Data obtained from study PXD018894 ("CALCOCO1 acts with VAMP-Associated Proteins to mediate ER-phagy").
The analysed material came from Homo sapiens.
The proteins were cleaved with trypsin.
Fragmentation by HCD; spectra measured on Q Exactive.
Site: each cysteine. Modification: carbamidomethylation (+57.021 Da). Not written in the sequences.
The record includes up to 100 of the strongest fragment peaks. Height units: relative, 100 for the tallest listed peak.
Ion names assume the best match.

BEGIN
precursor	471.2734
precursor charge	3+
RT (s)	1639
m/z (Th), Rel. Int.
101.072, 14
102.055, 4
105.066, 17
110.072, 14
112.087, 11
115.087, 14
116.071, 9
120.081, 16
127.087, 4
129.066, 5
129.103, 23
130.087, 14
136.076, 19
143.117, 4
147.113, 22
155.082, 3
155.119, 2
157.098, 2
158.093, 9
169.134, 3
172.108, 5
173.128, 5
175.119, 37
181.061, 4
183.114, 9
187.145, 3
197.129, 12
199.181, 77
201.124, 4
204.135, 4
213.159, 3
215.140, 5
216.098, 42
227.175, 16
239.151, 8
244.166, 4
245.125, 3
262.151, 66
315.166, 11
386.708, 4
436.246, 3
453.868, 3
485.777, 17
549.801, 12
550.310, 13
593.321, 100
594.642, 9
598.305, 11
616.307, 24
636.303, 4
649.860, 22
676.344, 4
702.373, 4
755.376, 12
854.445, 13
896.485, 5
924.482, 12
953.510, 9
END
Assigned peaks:
m/z 175.119: y_1
m/z 262.151: y_2
m/z 616.307: y_5
m/z 386.708: y_6++
m/z 436.246: y_7++
m/z 485.777: y_8++
m/z 549.801: y_9++
m/z 593.321: y_10++
m/z 649.860: y_11++
m/z 227.175: b_2
m/z 158.093: y_1-NH3
m/z 245.125: y_2-NH3
m/z 598.305: y_5-H2O
m/z 755.376: y_6-NH3
m/z 854.445: y_7-NH3
m/z 953.510: y_8-NH3
m/z 199.181: a_2
m/z 173.128: internal LS-CO
m/z 183.114: internal LS-H2O
m/z 201.124: internal LS
m/z 216.098: internal SQ
m/z 315.166: internal SQV
m/z 101.072: Imm-Q
m/z 102.055: Imm-E
m/z 112.087: Imm-R-NH3
Candidate sequences:
#1 LLSQVVRPQESR (0.99)
Monoisotopic mass: 1410.7943 Da
Precursor mass error: +2.9 ppm
Explained intensity: 66%
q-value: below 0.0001
From protein: Zinc finger CCCH domain-containing protein 13 (ZC3H13, Q5T200)
Residues: 863-874